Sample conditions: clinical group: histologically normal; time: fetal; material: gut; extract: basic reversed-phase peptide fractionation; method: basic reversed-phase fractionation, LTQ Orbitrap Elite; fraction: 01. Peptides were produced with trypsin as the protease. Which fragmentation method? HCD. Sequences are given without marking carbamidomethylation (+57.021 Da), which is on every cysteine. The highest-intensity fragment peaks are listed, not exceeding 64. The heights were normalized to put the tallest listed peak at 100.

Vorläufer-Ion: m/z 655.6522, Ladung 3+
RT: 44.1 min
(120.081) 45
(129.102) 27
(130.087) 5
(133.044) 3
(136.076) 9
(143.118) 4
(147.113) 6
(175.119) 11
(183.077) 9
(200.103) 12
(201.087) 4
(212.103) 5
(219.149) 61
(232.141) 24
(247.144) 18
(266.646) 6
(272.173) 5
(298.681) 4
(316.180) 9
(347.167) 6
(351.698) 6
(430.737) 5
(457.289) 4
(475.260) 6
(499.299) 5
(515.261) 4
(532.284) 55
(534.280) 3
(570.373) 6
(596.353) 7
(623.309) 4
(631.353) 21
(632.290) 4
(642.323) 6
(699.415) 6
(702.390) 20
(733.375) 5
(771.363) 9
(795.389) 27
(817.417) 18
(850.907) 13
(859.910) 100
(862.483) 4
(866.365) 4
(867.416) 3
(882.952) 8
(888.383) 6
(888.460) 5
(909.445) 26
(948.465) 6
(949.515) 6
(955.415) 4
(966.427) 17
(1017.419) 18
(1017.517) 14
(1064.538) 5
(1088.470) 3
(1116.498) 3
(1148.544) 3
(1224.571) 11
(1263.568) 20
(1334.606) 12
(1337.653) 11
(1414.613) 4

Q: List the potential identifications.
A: FVEGAREVEMDAVGKDGR
Probability: 99%

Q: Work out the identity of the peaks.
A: Imm-F 120.081; y1 175.119; a2 219.149; y2 232.141; b2 247.144; y5++ 266.646; y6++ 316.180; y3 347.167; y7++ 351.698; y4 475.260; y5-NH3 515.261; y5 532.284; y6 631.353; b11++ 632.290; y7 702.390; y15++ 795.389; y8 817.417; y16-H2O++ 850.907; y16++ 859.910; b16++ 867.416; b8 888.460; y17++ 909.445; y9 948.465; b10 1148.544; b11 1263.568; b12 1334.606

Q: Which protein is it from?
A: Carbamoyl-phosphate synthase [ammonia], mitochondrial (CPS1, P31327), residues 1169 to 1186.